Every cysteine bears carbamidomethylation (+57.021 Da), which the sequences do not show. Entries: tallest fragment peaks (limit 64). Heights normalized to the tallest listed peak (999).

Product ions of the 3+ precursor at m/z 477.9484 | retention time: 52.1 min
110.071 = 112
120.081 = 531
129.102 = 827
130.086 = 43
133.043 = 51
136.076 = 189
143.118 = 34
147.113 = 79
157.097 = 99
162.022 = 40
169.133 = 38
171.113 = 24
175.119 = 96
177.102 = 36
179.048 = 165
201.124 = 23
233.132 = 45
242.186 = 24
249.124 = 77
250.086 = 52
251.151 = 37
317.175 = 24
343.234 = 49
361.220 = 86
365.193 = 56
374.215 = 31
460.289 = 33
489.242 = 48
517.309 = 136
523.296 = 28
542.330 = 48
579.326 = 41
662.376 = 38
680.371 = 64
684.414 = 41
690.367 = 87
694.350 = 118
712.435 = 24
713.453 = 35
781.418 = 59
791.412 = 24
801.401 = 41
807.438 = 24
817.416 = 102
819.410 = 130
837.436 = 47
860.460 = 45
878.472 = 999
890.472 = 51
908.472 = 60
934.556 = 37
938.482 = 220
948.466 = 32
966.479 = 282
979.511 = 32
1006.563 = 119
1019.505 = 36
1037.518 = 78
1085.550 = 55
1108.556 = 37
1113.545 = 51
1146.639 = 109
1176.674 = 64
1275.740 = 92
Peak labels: {"175.119": "y1", "361.220": "y3", "460.289": "y4", "517.309": "y5", "680.371": "y6", "781.418": "y7", "878.472": "y8", "1006.563": "y9", "1176.674": "y11", "1275.740": "y12", "157.097": "b2", "860.460": "y8-H2O", "129.102": "a2", "143.118": "int(GL-CO)", "171.113": "int(GL)", "242.186": "int(LK)", "136.076": "Imm-Y"}
Peptide candidates:
1. GVVGLKPTYGVVSR (99%)
Formula: C65H110N18O18
Theoretical neutral mass: 1430.8245 Da
Bonds covered: 10 of 13
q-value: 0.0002
Cleavage: one end was not made by the enzyme
Residues whose order the peaks leave open: G1-V2, G4-L5, V12-S13

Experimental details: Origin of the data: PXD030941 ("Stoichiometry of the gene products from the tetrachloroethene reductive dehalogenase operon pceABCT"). The peptides come from proteins digested with trypsin. Analysis was carried out on Orbitrap Exploris 480.